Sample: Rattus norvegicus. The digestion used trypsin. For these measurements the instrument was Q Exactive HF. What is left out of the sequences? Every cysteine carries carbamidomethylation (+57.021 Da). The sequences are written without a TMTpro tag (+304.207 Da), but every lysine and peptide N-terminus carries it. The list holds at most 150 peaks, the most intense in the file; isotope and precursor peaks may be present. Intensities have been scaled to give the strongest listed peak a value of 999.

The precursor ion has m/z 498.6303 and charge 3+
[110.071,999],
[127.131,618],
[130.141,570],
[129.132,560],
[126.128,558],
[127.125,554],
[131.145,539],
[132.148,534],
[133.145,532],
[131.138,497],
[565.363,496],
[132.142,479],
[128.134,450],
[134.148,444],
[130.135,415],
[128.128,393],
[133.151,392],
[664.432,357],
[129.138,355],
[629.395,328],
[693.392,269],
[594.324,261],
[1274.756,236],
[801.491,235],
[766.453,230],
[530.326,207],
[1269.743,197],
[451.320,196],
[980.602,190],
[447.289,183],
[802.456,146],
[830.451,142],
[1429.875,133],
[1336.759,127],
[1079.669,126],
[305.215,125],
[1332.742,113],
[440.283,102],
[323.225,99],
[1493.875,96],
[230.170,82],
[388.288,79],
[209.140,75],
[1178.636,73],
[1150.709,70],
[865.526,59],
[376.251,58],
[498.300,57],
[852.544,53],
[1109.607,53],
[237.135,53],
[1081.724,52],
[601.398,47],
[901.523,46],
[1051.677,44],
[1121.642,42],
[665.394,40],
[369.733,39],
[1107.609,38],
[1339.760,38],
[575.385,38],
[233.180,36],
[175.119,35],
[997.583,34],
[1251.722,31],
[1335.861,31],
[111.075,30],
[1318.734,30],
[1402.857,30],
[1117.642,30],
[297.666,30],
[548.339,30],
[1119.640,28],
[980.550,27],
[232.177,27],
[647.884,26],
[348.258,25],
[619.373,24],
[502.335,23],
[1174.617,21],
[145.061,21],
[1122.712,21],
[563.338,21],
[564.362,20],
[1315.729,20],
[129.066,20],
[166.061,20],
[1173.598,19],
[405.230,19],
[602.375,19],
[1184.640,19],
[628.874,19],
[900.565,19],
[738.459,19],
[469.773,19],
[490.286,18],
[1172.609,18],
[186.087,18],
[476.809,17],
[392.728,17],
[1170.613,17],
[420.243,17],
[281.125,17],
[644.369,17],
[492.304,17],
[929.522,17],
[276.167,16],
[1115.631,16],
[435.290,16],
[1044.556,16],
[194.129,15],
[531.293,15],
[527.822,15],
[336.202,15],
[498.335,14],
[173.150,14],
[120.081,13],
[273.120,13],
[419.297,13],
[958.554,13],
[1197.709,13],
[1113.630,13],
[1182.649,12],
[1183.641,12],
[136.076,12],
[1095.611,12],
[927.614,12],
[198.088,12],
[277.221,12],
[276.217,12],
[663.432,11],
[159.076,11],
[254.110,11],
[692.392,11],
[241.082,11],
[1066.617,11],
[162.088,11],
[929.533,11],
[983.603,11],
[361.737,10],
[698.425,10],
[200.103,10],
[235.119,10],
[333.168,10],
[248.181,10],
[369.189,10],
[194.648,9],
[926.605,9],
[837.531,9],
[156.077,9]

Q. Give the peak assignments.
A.
451.320 → y1
565.363 → y2
664.432 → y3
801.491 → y4
900.565 → y5
376.251 → b1
447.289 → b2
594.324 → b3
693.392 → b4
830.451 → b5
929.522 → b6
548.339 → y2-NH3
530.326 → b3-CH4SO
629.395 → b4-CH4SO
766.453 → b5-CH4SO
865.526 → b6-CH4SO
348.258 → a1
419.297 → a2
665.394 → a4
802.456 → a5
901.523 → a6
1493.875 → precursor
209.140 → int. VH-CO
237.135 → int. VH
336.202 → int. VHV
110.071 → imm. H
305.215 → tag ion
126.128 → tag reporter
127.125 → tag reporter
127.131 → tag reporter
128.128 → tag reporter
128.134 → tag reporter
129.132 → tag reporter
129.138 → tag reporter
130.135 → tag reporter
130.141 → tag reporter
131.138 → tag reporter
131.145 → tag reporter
132.142 → tag reporter
132.148 → tag reporter
133.145 → tag reporter
133.151 → tag reporter
134.148 → tag reporter
111.075 → imm. H isotope

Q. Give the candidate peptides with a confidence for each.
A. AAM(ox)VHVNK (prob. 99%)

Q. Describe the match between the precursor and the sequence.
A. The computed m/z is 498.6300; the error is therefore +0.6 ppm.

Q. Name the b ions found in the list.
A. b1, b2, b3, b4, b5 and b6.

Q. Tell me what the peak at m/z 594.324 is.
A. m/z 594.324 is labelled b3, which refers to the first 3 residues (AAM), charge 1+.

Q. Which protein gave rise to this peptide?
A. Reticulon-3 (Rtn3, Q6RJR6), residues 841 to 848.